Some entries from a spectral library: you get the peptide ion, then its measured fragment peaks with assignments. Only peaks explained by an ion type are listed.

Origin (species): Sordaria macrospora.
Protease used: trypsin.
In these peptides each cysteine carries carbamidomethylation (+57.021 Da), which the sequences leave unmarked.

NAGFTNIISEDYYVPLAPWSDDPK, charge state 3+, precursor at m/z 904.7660
(211.144,14) [internal PL]
(226.154,3) [y2-18]
(243.108,3) [b3]
(244.165,21) [y2]
(256.144,1) [internal PW-28]
(282.181,11) [internal PLA]
(284.139,3) [internal PW]
(299.137,1) [internal YY-28]
(327.134,1) [internal YY]
(332.109,6) [internal SED]
(445.195,2) [internal ISED]
(486.199,4) [internal PWSD]
(504.173,1) [internal WSDD]
(561.252,4) [y5]
(588.242,3) [b6-17]
(601.225,37) [internal PWSDD]
(605.266,1) [b6]
(700.339,3) [b7-18]
(701.329,10) [b7-17]
(718.348,12) [b7]
(747.323,1) [y6]
(814.406,5) [b8-17]
(826.367,1) [y7-18]
(831.439,6) [b8]
(844.384,50) [y7]
(901.436,2) [b9-17]
(915.421,20) [y8]
(1028.505,6) [y9]
(1030.484,1) [b10-17]
(1107.535,2) [y10-18]
(1125.559,100) [y10]
(1144.524,1) [b11-18]
(1162.534,19) [b11]
(1224.614,7) [y11]
(1307.586,1) [b12-18]
(1308.573,6) [b12-17]
(1325.605,11) [b12]
(1471.642,2) [b13-17]
Conf.: 0.99

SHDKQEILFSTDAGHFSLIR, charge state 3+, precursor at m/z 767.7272
(167.093,4) [internal GH-28]
(175.119,17) [y1]
(195.088,7) [internal GH]
(197.103,7) [a2]
(199.180,4) [internal IL-28]
(207.088,3) [b2-18]
(207.112,2) [internal FS-28]
(215.139,2) [internal EI-28]
(225.098,64) [b2]
(227.175,4) [internal IL]
(233.165,5) [internal LF-28]
(235.107,2) [internal FS]
(243.133,4) [internal EI]
(253.093,5) [internal HD]
(258.109,5) [internal QE]
(261.159,4) [internal LF]
(266.123,2) [internal AGH]
(288.202,3) [y2]
(322.114,6) [b3-18]
(340.124,22) [b3]
(371.193,7) [internal QEI]
(401.285,5) [y3]
(468.220,9) [b4]
(488.318,25) [y4]
(578.268,9) [b5-18]
(596.278,11) [b5]
(635.387,52) [y5]
(708.291,2) [b6-17]
(725.322,24) [b6]
(762.046,4) [precursor-17(3+)]
(772.449,44) [y6]
(810.407,14) [a7]
(820.398,3) [b7-18]
(821.385,2) [b7-17]
(829.468,65) [y7]
(838.406,40) [b7]
(900.506,73) [y8]
(923.491,9) [a8]
(951.490,30) [b8]
(1015.532,47) [y9]
(1030.520,2) [y18-17(2+)]
(1080.550,2) [b9-18]
(1098.559,14) [b9]
(1099.547,8) [y10-17]
(1116.577,52) [y10]
(1167.584,4) [b10-18]
(1168.562,6) [b10-17]
(1185.596,12) [b10]
(1203.613,100) [y11]
(1333.644,3) [y12-17]
(1350.679,78) [y12]
(1401.665,3) [b12]
(1463.765,20) [y13]
(1529.722,4) [b14]
Conf.: 0.99

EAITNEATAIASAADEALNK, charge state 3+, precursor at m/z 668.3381
(147.113,17) [y1]
(173.092,28) [a2]
(183.077,10) [b2-18]
(201.087,66) [b2]
(243.146,6) [y2-18]
(244.130,20) [y2-17]
(261.156,90) [y2]
(284.123,9) [internal EAT-18]
(296.160,8) [b3-18]
(302.135,26) [internal EAT]
(315.132,5) [internal NEA]
(316.114,22) [internal ADE]
(345.140,7) [internal TNE]
(374.240,21) [y3]
(397.209,21) [b4-18]
(445.278,27) [y4]
(486.249,5) [y10-18(2+)]
(512.240,5) [b5-17]
(574.322,34) [y5]
(640.292,33) [b6-18]
(689.348,56) [y6]
(760.384,88) [y7]
(812.375,17) [b8-18]
(831.417,59) [y8]
(845.425,8) [y17(2+)]
(883.413,53) [b9-18]
(884.396,16) [b9-17]
(901.428,58) [b9]
(918.449,100) [y9]
(972.472,8) [y10-17]
(989.493,94) [y10]
(1085.559,7) [b11]
Conf.: 0.99

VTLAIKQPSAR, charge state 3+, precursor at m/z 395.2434
(84.045,6) [Imm-Q-17]
(84.081,10) [Imm-K-17]
(86.097,66) [Imm-L/I]
(101.071,4) [Imm-Q]
(157.109,1) [y1-18]
(157.133,19) [internal LA-28]
(173.128,54) [a2]
(175.119,12) [y1]
(183.113,8) [b2-18]
(185.128,17) [internal LA]
(187.144,31) [internal TL-28]
(197.128,2) [internal TL-18]
(201.123,30) [b2]
(215.138,19) [internal TL]
(215.624,2) [y4(2+)]
(242.185,12) [internal IK]
(246.155,2) [y2]
(257.161,2) [internal KQ]
(268.166,1) [internal TLA-18]
(270.651,1) [y5-18(2+)]
(286.176,19) [internal TLA]
(296.197,7) [b3-18]
(298.214,2) [internal LAI]
(313.222,2) [internal AIK]
(333.187,7) [y3]
(335.186,2) [y6-17(2+)]
(343.700,20) [y6(2+)]
(370.247,4) [internal IKQ]
(385.245,1) [b4]
(391.730,2) [y7-17(2+)]
(400.240,11) [y7(2+)]
(413.214,4) [y4-17]
(427.247,5) [y8-17(2+)]
(430.240,100) [y4]
(435.761,19) [y8(2+)]
(441.280,5) [internal AIKQ]
(492.303,21) [y9(2+)]
(534.317,2) [y10-17(2+)]
(540.292,8) [y5-18]
(541.274,14) [y5-17]
(542.828,13) [y10(2+)]
(558.299,58) [y5]
(669.365,2) [y6-17]
(686.394,56) [y6]
(799.477,20) [y7]
(870.516,22) [y8]
Conf.: 0.99

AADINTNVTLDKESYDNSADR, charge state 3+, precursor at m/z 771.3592
(183.113,2) [internal VT-18]
(186.124,8) [internal NV-28]
(187.072,2) [internal AD]
(201.123,43) [internal VT]
(214.119,4) [internal NV]
(216.098,21) [y4-17(2+)]
(228.134,3) [internal IN]
(229.119,8) [internal DI]
(244.129,4) [internal DK]
(258.108,100) [b3]
(297.153,3) [internal TNV-18]
(315.167,3) [internal TNV]
(330.139,6) [y6-18(2+)]
(343.199,26) [a4]
(371.193,7) [b4]
(416.215,2) [internal TNVT]
(429.211,7) [internal NTNV]
(448.213,3) [y4]
(468.203,2) [b5-17]
(485.238,2) [b5]
(562.260,44) [y5]
(677.283,22) [y6]
(806.880,4) [y14(2+)]
(840.348,16) [y7]
(863.891,4) [y15(2+)]
(914.417,6) [y16(2+)]
(927.377,45) [y8]
(1038.409,3) [y9-18]
(1056.425,54) [y9]
(1184.523,35) [y10]
(1299.547,47) [y11]
(1412.612,11) [y12]
(1413.624,15) [y12 13C]
(1513.685,33) [y13]
(1923.857,13) [y17-18]
(1941.872,65) [y17]
Conf.: 0.99

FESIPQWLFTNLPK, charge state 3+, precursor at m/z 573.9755
(120.078,67) [Imm-F]
(129.103,6) [y1-18]
(147.113,4) [y1]
(159.091,100) [Imm-W]
(198.124,7) [internal PQ-28]
(226.118,48) [internal PQ]
(226.154,6) [y2-18]
(244.165,42) [y2]
(249.124,21) [a2]
(277.119,26) [b2]
(346.140,36) [b3-18]
(363.168,9) [internal FTN]
(364.151,8) [b3]
(412.198,14) [internal PQW]
(459.222,23) [b4-18]
(477.232,13) [b4]
(572.338,28) [y5]
(719.411,66) [y6]
(832.504,15) [y7]
(1018.557,9) [y8]
Conf.: 0.99